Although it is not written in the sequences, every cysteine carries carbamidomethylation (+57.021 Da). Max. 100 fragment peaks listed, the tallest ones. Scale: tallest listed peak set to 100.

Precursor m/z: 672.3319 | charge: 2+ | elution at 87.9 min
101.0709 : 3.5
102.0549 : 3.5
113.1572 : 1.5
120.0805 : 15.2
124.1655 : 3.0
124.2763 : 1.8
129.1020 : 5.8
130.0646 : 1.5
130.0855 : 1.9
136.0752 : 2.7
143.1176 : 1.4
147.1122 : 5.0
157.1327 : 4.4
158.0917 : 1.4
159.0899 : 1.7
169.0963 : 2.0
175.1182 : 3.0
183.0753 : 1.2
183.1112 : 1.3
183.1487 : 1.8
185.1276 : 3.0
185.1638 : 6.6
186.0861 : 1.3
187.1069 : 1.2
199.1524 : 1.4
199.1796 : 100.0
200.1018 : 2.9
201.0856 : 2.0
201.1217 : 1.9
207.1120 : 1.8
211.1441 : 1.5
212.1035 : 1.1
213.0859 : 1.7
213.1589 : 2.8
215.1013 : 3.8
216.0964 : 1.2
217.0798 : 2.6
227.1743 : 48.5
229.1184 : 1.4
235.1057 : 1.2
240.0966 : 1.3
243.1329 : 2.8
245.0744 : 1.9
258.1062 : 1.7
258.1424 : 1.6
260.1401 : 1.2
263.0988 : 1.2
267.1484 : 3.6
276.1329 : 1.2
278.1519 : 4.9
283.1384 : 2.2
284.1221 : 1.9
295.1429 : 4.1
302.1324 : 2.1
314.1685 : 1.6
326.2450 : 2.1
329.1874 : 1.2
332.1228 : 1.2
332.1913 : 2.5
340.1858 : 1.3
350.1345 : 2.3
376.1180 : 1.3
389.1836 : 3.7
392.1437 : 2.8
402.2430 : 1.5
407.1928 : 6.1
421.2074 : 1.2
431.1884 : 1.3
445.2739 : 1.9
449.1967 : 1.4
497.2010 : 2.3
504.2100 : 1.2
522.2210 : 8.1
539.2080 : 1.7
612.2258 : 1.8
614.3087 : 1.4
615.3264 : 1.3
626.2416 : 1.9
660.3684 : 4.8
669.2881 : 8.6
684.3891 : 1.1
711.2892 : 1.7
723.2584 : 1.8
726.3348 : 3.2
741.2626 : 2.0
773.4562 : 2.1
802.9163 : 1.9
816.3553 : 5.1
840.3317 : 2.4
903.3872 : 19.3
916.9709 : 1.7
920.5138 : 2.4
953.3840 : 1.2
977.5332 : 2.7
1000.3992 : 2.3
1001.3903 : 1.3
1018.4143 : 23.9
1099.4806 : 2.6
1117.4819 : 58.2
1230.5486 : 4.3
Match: IIVDSFFDEMK [99%]
Mods: none
Molecular formula: C62H94N12O19S
Calculated mass: 1342.6479 Da
Mass error: +1.0 ppm
Cleavages seen: 9 of 10
Precursor neutral mass: 1342.649 Da
Peaks accounted for: 199.1796 (a2), 1117.4819 (y9), 227.1743 (b2), 1018.4143 (y8), 903.3872 (y7), 120.0805 (immonium F), 669.2881 (y5), 522.2210 (y4), 185.1638 (internal-IV-CO), 407.1928 (y3), 129.1020 (y1-H2O), 816.3553 (y6), 147.1122 (y1), 278.1519 (y2), 295.1429 (internal-FF), 215.1013 (internal-VD), 389.1836 (y3-H2O), 267.1484 (internal-FF-CO), 102.0549 (immonium E), 213.1589 (internal-IV), 392.1437 (internal-FDE), 217.0798 (internal-DE-CO), 1099.4806 (y9-H2O), 1000.3992 (y8-H2O), 497.2010 (internal-DSFF), 350.1345 (internal-DSF), 326.2450 (b3), 302.1324 (internal-VDS), 130.0855 (y1-NH3), 245.0744 (internal-DE), 284.1221 (internal-VDS-H2O), 207.1120 (internal-SF-CO), 539.2080 (internal-FFDE), 376.1180 (internal-DEM), 1001.3903 (y8-NH3), 235.1057 (internal-SF), 187.1069 (internal-VD-CO), 332.1228 (internal-DSF-H2O), 260.1401 (y2-H2O), 504.2100 (y4-H2O)
Likely also present: QEPANSVLEAGFLSQLGQK (3+), giving 258.1062 (b2), 332.1913 (y3), 445.2739 (y4), 660.3684 (y6), 726.3348 (b7), 920.5138 (y8), 977.5332 (y9)

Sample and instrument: The sample was obtained from Marchantia polymorpha. The protease used was trypsin. MS instrument: Q Exactive Plus | fragmentation: HCD.